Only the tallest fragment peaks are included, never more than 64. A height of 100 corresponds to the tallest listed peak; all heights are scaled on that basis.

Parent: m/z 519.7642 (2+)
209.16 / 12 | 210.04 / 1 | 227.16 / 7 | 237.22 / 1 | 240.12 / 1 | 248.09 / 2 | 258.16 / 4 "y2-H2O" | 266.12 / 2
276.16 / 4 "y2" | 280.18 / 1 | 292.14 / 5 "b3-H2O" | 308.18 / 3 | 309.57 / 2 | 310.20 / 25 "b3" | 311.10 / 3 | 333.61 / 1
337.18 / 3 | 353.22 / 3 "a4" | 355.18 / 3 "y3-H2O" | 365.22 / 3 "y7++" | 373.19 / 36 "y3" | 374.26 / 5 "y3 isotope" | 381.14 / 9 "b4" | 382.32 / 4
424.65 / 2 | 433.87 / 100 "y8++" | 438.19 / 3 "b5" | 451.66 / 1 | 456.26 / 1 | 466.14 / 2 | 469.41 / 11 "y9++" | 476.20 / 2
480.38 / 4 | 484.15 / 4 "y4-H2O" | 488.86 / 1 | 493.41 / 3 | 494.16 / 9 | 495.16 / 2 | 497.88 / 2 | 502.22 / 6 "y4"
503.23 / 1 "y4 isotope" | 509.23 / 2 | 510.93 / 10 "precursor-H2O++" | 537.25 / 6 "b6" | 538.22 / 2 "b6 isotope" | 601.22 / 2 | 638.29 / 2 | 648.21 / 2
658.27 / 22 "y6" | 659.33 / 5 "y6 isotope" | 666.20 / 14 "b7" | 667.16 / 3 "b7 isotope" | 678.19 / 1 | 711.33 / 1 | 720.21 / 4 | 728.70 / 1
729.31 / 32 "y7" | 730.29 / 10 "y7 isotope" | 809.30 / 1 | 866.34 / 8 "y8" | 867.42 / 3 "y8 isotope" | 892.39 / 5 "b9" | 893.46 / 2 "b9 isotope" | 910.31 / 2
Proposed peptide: TAHAGVEPEK - 99%
Chemical formula: C44H71N13O16
From protein: Uncharacterized protein YqjE (yqjE, P54542)
Location: 189-198
Residues the ladder does not order: none

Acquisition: Organism: Bacillus subtilis subsp. subtilis NCIB 3610 = ATCC 6051 = DSM 10. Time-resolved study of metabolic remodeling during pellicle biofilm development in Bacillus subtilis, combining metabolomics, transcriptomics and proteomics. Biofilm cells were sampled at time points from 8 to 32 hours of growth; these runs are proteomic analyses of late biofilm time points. Digestion protease: trypsin. Dissociation method: HCD. Fragment tolerance: 0.5 m/z.